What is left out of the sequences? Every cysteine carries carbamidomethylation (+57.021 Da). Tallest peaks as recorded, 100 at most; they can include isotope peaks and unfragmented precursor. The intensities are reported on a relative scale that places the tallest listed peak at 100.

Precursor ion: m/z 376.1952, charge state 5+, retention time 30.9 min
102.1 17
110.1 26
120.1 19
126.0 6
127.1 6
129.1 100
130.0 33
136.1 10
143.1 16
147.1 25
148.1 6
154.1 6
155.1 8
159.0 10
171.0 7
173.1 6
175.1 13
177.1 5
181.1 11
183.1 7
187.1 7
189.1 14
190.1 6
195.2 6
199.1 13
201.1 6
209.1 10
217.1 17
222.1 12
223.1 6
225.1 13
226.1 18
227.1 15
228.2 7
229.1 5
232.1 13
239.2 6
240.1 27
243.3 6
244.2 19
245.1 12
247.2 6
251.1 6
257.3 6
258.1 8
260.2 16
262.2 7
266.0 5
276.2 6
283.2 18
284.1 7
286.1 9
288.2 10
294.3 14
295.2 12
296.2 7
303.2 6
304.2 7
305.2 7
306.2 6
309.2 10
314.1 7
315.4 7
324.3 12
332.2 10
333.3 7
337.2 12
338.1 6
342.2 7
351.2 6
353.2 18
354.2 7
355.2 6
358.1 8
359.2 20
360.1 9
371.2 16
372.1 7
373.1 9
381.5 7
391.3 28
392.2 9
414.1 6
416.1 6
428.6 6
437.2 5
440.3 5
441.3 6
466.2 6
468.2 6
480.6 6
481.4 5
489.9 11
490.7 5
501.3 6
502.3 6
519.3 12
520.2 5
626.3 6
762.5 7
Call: QKMPEDGLSEDKKPFK [secure, 99%]
Modifications: none; Formula: C82H133N21O27S; Precursor mass error: -0.2 ppm; Matched intensity: 27%; Protein: Caldesmon 1 (Cald1, E9QA15); Organism: Mus musculus
Fragment assignments: 120.1 [Imm-F], 129.1 [y(1)-H2O or b(2)^2], 147.1 [y(1)], 240.1 [b(2)-NH3], 257.3 [b(2)], 294.3 [y(2)], 324.3 [y(5)^2], 371.2 [b(3)-NH3], 391.3 [y(3)], 392.2 [y(3) M+1], 489.9 [y(8)^2], 519.3 [y(4)], 520.2 [y(4) M+1], 762.5 [y(6)]

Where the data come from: Material from Mus musculus was analysed. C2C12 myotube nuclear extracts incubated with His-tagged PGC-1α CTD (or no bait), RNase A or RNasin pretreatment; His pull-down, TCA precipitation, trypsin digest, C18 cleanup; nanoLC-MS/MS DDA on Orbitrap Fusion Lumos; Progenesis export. Protease for the digest: trypsin. Fragment m/z values are accurate only to about 0.5.